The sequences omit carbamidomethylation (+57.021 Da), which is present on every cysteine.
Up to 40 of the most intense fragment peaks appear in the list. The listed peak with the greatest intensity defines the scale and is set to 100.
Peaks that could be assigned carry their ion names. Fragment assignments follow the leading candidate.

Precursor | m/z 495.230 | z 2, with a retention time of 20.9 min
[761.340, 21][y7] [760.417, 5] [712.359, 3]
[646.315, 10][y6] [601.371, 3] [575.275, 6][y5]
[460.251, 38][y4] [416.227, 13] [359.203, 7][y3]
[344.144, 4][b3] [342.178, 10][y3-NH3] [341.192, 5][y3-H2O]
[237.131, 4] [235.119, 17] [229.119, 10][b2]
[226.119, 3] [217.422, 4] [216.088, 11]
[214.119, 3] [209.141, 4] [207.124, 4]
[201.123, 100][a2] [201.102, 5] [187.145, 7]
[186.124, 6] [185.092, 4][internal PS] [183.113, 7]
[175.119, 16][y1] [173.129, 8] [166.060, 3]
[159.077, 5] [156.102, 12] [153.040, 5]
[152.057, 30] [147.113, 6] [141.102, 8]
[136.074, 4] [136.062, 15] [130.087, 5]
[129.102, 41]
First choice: DIDADTPSR (confident, 99%)
Modifications: none
Elemental formula: C39H64N12O18
Calculated monoisotopic mass: 988.4462 Da
Intensity explained: 49%
Cleavages seen: 6 of 8
Source protein: Quinone-dependent D-lactate dehydrogenase (dld, B4ETB6)
Residues whose order the peaks leave open: D1-I2, P7-S8

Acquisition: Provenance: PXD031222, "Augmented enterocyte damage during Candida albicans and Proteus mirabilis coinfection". The study covers Candida albicans and Proteus mirabilis HI4320. Sample conditions: strain: HI4320; medium: KBM cell culture medium; treatment: none (unconditioned medium); time: 5 h. Enzyme: trypsin. Data were collected on Q Exactive HF.